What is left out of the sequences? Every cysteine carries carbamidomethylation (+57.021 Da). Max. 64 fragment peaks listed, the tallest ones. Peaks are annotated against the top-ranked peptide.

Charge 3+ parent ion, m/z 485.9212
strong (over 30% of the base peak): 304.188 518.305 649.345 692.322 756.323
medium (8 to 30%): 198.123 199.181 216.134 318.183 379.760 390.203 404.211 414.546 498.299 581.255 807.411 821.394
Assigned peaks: y4 (518.305), y5 (649.345), a2 (199.181), y7 (821.394), b7 (807.411), b4 (498.299), b7²⁺ (404.211), b5²⁺ (318.183)
Potential peptides:
1) IIRDHGDMTNRK (90%)
PTMs: none | Formula: C59H102N22O19S | Mass error: +0.4 ppm | From protein: Pre-mRNA-processing-splicing factor 8 (PRPF8, Q6P2Q9) | Observed mass: 1454.742 Da

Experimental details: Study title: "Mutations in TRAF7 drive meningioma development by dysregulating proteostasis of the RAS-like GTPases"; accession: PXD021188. Taxonomy: Homo sapiens. Tryptic digests of meningeal cells; about 3 µg peptides on an Ultimate 3000 RSLCnano with in-house C18 column and 140 min gradient, coupled to a Q Exactive HF; data-dependent top-16 acquisition, positive mode, HCD. Recorded for this sample: material: primary meningeal cells; extract: tryptic digest, total proteome. Digestion protease: trypsin. Spectra were acquired on Q Exactive HF.